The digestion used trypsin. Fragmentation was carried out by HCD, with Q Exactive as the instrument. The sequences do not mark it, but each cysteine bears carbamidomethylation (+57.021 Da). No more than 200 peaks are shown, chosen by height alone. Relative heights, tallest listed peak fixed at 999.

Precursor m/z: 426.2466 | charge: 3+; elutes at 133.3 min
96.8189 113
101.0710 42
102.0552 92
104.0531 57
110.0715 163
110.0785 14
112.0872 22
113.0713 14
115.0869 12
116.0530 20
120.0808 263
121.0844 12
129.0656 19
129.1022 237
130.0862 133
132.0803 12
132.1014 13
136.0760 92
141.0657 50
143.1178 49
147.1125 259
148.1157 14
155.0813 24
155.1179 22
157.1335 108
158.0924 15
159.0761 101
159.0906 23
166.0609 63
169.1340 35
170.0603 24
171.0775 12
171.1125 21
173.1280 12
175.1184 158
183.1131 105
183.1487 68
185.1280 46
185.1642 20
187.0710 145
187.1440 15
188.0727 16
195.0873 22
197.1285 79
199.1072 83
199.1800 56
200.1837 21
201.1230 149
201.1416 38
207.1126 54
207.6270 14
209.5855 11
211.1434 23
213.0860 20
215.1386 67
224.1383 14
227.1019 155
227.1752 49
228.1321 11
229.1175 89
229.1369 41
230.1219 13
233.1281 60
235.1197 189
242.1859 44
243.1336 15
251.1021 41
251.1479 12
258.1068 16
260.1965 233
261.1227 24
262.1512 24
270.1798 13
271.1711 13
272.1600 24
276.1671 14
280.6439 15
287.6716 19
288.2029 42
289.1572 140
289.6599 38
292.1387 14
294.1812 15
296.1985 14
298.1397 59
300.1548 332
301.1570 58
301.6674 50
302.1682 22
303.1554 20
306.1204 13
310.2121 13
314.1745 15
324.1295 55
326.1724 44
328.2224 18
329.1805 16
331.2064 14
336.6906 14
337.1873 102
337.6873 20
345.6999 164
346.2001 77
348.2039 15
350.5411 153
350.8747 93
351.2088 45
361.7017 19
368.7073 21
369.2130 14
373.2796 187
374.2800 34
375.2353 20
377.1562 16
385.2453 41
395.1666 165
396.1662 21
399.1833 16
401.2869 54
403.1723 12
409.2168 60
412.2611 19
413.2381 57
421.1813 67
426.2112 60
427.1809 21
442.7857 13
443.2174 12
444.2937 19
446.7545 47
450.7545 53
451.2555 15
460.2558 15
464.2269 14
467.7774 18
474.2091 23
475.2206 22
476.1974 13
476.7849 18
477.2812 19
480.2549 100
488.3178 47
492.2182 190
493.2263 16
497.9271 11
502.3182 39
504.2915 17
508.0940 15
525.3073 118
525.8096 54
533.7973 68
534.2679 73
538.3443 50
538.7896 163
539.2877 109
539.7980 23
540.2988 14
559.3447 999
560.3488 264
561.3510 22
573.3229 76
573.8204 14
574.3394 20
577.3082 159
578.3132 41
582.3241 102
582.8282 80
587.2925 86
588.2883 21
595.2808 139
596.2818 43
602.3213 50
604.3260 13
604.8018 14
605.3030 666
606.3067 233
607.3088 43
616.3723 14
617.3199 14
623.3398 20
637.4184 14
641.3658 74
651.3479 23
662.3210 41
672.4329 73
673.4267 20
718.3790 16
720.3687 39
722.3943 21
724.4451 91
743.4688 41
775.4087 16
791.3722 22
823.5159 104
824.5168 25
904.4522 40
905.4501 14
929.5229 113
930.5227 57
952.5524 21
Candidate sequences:
1. LPHGEAIGELLK, probability 99%
Elemental formula: C58H97N15O17 | Explained intensity: 47% | Bonds covered: 10 of 11 | Observed mass: 1275.718 Da
Assigned peaks: Imm-E 102.0552, Imm-H 110.0715, y1-H2O+ 129.1022, y1-NH3+ 130.0862, y1+ 147.1125, y1+ isotope 148.1157, a2+ 183.1487, y3++ 187.1440, b2+ 211.1434, y2-H2O+ 242.1859, internal GEA 258.1068, y2+ 260.1965, y5-H2O++ 271.1711, internal PHG 292.1387, internal IGE 300.1548, internal IGE isotope 301.1570, b6++ 303.1554, internal HGE-H2O 306.1204, internal HGE 324.1295, b3+ 348.2039, y3+ 373.2796, y3+ isotope 374.2800, internal HGEA 395.1666, internal HGEA isotope 396.1662, internal IGEL 413.2381, internal PHGE 421.1813, internal PHGEA 492.2182, internal PHGEA isotope 493.2263, y4+ 502.3182, y10++ 533.7973, b5+ 534.2679, y5+ 559.3447, y5+ isotope 560.3488, y5+ 2nd isotope 561.3510, y11-H2O++ 573.3229, y11-H2O++ isotope 573.8204, a6+ 577.3082, a6+ isotope 578.3132, y11++ 582.3241, y11++ isotope 582.8282, b6-H2O+ 587.2925, b6+ 605.3030, b6+ isotope 606.3067, b6+ 2nd isotope 607.3088, y6+ 672.4329, b7+ 718.3790, y7+ 743.4688, b8+ 775.4087, b9+ 904.4522, b9+ isotope 905.4501, y9+ 929.5229, y9+ isotope 930.5227
Probably co-isolated: LDPEVSVHLLR (3+, m/z 426.58): y1+ 175.1184, b2+ 229.1175, y2+ 288.2029, b3+ 326.1724, y3+ 401.2869, y4+ 538.3443, y6+ 724.4451, y7+ 823.5159, y8+ 952.5524